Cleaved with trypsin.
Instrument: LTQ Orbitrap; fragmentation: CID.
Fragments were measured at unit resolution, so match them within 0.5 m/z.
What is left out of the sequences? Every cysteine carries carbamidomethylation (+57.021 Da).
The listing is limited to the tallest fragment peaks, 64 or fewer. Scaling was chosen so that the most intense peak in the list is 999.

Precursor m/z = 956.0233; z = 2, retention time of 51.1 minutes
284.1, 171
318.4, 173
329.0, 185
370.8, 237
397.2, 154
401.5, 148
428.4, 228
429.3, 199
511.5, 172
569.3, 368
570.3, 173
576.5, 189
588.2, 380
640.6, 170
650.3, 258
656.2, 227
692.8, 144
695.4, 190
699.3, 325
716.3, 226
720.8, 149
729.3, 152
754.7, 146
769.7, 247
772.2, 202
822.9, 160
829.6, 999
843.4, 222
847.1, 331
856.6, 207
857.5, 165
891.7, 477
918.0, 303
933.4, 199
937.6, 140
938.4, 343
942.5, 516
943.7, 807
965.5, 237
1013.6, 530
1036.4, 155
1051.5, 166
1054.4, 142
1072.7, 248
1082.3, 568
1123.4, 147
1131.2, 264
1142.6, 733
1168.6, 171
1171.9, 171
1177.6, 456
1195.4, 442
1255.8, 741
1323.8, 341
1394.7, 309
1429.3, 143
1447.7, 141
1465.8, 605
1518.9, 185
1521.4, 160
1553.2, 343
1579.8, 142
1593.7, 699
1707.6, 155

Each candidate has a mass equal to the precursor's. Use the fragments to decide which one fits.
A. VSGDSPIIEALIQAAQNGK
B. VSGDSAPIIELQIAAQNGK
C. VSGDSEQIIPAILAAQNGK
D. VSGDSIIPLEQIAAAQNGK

The answer is VSGDSPIIEALIQAAQNGK, option A.

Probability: 0.90
Peak annotations:
  318.4 y3+
  588.2 y6+
  716.3 y7+
  829.6 y8+
  942.5 y9+
  1013.6 y10+
  1142.6 y11+
  1255.8 y12+
  1465.8 y14+
  1553.2 y15+
  656.2 b7+
  1323.8 b13+
  1394.7 b14+
  1593.7 b16+
  1177.6 b12-H2O+
  1447.7 b15-H2O+ or y14-H2O+